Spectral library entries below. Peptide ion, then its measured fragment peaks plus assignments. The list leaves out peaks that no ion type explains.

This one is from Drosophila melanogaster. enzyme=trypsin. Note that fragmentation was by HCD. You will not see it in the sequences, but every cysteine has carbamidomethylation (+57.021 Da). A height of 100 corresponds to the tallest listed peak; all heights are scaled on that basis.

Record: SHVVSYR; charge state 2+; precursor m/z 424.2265
110.07 16 immonium H
158.09 4 y1-NH3
175.12 17 y1
197.10 18 a2
207.09 7 b2-H2O
209.14 7 int(HV-CO)
225.10 100 b2
237.14 6 int(HV)
321.16 5 y2-NH3
324.17 23 b3
380.71 10 y6++
408.19 7 y3-NH3
507.26 5 y4-NH3
524.28 58 y4
623.35 97 y5
Probability correct: 98%

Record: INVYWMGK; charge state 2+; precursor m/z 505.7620
129.10 98 y1-H2O
130.09 59 y1-NH3
136.08 27 immonium Y
147.11 100 y1
159.09 39 immonium W
204.14 46 y2
228.14 68 b2
335.18 52 y3
521.26 56 y4
684.32 56 y5
783.39 49 y6
897.43 40 y7
Probability correct: 99%